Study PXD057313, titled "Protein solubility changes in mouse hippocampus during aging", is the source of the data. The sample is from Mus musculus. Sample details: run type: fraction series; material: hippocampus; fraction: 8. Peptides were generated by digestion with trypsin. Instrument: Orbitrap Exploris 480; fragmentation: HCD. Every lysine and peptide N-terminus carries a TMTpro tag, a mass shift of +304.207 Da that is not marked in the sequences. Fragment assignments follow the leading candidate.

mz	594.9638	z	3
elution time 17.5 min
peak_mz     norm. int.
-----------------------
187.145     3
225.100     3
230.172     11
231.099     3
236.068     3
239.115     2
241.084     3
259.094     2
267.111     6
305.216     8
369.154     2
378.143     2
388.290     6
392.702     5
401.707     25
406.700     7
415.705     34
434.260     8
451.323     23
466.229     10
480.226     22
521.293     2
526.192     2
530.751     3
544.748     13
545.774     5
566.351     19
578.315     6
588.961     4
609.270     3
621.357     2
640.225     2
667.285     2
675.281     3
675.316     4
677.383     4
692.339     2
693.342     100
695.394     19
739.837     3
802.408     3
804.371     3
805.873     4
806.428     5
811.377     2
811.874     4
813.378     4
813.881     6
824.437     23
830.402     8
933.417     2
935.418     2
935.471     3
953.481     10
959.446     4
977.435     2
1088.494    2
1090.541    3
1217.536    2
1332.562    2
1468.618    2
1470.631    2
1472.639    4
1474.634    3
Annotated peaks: 451.323 is y1 +K; 566.351 is y2 +D; 695.394 is y3 +E; 824.437 is y4 +E; 953.481 is y5 +E; 1090.541 is y6 +H; 545.774 is y6++; 675.316 is y9++ +SGD; 434.260 is b1 +E; 521.293 is b2 +S; 578.315 is b3 +G; 693.342 is b4 +D; 830.402 is b5 +H; 415.705 is b5++; 959.446 is b6 +E; 480.226 is b6++; 1088.494 is b7 +E; 544.748 is b7++; 1217.536 is b8 +E; 609.270 is b8++; 1332.562 is b9 +D; 677.383 is y3-H2O; 806.428 is y4-H2O; 935.471 is y5-H2O; 406.700 is b5-H2O++; 802.408 is a5; 588.961 is prec-H2O+++; 231.099 is int(EE-CO); 239.115 is int(HE-CO); 241.084 is int(EE-H2O); 259.094 is int(EE); 267.111 is int(HE); 305.216 is tag ion
First choice: ESGDHEEEDK - confident
Theoretical neutral mass: 1781.8565 Da
Backbone bonds with an ion: 9 of 9
Order not fixed by the main ion series: none